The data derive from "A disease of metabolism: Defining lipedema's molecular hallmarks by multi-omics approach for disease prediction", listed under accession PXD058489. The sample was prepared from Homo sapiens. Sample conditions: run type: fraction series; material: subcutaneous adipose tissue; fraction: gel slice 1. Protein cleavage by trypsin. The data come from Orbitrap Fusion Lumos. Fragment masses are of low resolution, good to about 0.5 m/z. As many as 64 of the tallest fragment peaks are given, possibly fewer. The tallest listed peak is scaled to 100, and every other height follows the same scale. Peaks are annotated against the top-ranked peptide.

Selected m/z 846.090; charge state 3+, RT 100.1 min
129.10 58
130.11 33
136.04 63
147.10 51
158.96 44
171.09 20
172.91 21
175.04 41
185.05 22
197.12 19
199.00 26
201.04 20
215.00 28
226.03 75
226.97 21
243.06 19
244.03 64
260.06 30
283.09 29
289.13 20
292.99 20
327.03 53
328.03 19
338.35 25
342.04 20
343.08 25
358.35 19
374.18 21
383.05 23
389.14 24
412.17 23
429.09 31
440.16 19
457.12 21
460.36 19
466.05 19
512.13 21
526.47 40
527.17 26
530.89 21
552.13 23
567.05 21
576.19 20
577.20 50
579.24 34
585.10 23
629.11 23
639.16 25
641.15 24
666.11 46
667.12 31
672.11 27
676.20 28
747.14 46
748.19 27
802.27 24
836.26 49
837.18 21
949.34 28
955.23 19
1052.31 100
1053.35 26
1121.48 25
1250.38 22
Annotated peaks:
| m/z | ion |
|---|---|
| 136.04 | immonium Y |
| 147.10 | y1 |
| 836.26 | y8 |
| 666.11 | y6 |
| 158.96 | b2 |
| 260.06 | y2 |
| 949.34 | y9 or y17^2 |
| 1121.48 | y11 |
| 639.16 | b7 |
| 389.14 | y3 |
| 552.13 | y4 |
| 1250.38 | y12 |
| 837.18 | y8 13C |
| 457.12 | a5 |
| 243.06 | y2-NH3 or b5^2 |
Plausible peptides: {"ASPQTPGKENIYEGDLGLGGYELK": "probable"}
Matched intensity: 25%
Bonds covered: 10 of 23
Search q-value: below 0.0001
From protein: Sodium/hydrogen exchanger 9 (SLC9A9, Q8IVB4)
Position in protein: 611-634